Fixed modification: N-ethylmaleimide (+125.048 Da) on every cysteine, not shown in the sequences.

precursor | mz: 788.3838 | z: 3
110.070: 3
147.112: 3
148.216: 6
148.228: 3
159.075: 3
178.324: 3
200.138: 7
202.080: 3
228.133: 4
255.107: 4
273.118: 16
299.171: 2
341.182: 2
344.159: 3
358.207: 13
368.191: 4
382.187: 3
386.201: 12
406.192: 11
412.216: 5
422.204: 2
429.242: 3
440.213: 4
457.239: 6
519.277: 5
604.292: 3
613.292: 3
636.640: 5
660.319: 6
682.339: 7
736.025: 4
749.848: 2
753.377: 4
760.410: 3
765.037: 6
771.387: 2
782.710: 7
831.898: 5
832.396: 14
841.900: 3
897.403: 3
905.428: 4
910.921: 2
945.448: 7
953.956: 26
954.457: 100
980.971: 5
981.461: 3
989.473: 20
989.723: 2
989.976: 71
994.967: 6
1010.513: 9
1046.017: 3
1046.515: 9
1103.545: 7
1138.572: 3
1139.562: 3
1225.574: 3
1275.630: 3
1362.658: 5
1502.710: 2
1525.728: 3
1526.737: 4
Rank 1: ASNIAPFHYSHQGSLAYIGSDK, almost certain
PTMs: none | Monoisotopic mass: 2362.1342 Da | Share of listed intensity explained: 47% | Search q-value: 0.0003 | Residues the ladder does not order: A1-S2, G13-L15, G19-D21
Fragment annotation: imm H at 110.070, y1 at 147.112, b2 at 159.075, internal NI-CO at 200.138, internal SN at 202.080, internal NI at 228.133, b3-H2O at 255.107, b3 at 273.118, internal NIA at 299.171, a4 at 358.207, b4-H2O at 368.191, internal PFH at 382.187, b4 at 386.201, y4 at 406.192, a5 at 429.242, b5-NH3 at 440.213, b5 at 457.239, y5 at 519.277, b11++ at 613.292, y6 at 682.339, y7 at 753.377, precursor-NH3+++ at 782.710, y15++ at 831.898, b16-H2O++ at 832.396, y16++ at 905.428, y17-NH3++ at 945.448, y17++ at 953.956, y18-NH3++ at 980.971, y18++ at 989.473, y10 at 1010.513, y19++ at 1046.017, y11 at 1138.572, b11 at 1225.574, y12 at 1275.630, y13 at 1362.658, y14 at 1525.728, y14 isotope at 1526.737

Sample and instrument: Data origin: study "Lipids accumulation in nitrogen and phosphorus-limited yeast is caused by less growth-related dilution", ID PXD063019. Organisms in this study: Yarrowia lipolytica and Rhodotorula toruloides. Sample details: strain: IFO0880; material: cells; method: label-free data-dependent acquisition, Orbitrap Fusion Lumos. Digestion: trypsin. The fragments were produced by HCD.